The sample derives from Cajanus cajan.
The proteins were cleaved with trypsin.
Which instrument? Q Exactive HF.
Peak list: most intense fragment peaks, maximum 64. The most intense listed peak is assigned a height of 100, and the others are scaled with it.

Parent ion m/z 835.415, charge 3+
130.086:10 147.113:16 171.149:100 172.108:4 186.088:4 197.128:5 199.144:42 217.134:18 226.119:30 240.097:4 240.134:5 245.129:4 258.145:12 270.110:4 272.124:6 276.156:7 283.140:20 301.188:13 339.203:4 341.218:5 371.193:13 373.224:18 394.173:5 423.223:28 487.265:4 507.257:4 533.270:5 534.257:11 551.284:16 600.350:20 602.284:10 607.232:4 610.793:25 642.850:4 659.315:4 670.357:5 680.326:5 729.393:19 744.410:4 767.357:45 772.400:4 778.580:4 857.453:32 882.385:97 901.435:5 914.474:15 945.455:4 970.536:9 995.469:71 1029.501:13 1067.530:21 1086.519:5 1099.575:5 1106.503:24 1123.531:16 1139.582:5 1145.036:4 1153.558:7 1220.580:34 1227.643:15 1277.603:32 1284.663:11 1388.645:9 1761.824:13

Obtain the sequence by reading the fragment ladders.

Given a precursor m/z of 835.415 and a charge of 3+, the neutral mass equals 2503.223 Da.

y series, read from the C-terminus, beginning at water plus a proton (19.018):
y1 147.113: +128.095 = K
y2 276.156: +129.043 = E
y3 423.223: +147.067 = F
y4 551.284: +128.061 = Q
y5 680.326: +129.042 = E
y6 767.357: +87.031 = S
y7 882.385: +115.028 = D
y8 995.469: +113.084 = L/I
y9 1123.531: +128.062 = Q
y10 1220.580: +97.049 = P
y11 1277.603: +57.023 = G
y 1761.824: +484.221 = an unresolved gap
Beyond the last y ion, up to the whole peptide (MH+): 742.41 = an unresolved gap

The b ladder begins at 1.007 (a proton) and is read from the N-terminus:
b2 199.144: +198.137 = possibly V + V
b4 371.193: +172.049 = perhaps D + G (order unknown)
b 857.453: +486.260 = an unresolved gap
b 970.536: +113.083 = L/I
b 1099.575: +129.039 = E
b 1227.643: +128.068 = Q
b 1284.663: +57.020 = G

Between the cleavages of b 371.193 and y 1761.824, by the precursor mass: 372.22 = an unresolved gap
Between the cleavages of b 857.453 and y 1761.824, by the precursor mass: 114.04 = possibly N, or G + G

Sequence with mass gaps: [198.137 Da][172.049 Da][372.22 Da][114.04 Da]LEQGPQLDSEQFEK. L stands for leucine or isoleucine, which have the same mass.

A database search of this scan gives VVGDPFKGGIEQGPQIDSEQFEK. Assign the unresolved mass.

198.137: VV, 198.137 by calculation
172.049: GD, 172.048 by calculation
372.22: PFK, 372.216 by calculation
114.04: GG, 114.043 by calculation
Calculated mass 2503.223 Da; observed 2503.223 Da.

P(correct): 0.99
Interpreted peaks:
y1-NH3	130.086
y1	147.113
a2	171.149
QG internal	186.088
b2	199.144
PF-CO internal	217.134
PQ internal	226.119
PF internal	245.129
y2-H2O	258.145
GDP internal	270.110
VGD internal	272.124
y2	276.156
QGP internal	283.140
PQI internal	339.203
b4	371.193
PFK internal	373.224
y3	423.223
PFKGG internal	487.265
y4-H2O	533.270
y4-NH3	534.257
y4	551.284
PFKGGI internal	600.350
y10-NH3²⁺	602.284
y10²⁺	610.793
y5	680.326
y6	767.357
b9	857.453
y7	882.385
b10	970.536
y8	995.469
y19²⁺	1067.530
b11	1099.575
y9-NH3	1106.503
y9	1123.531
y21-NH3²⁺	1145.036
y21²⁺	1153.558
y10	1220.580
b12	1227.643
y11	1277.603
b13	1284.663
y12-NH3	1388.645
y16	1761.824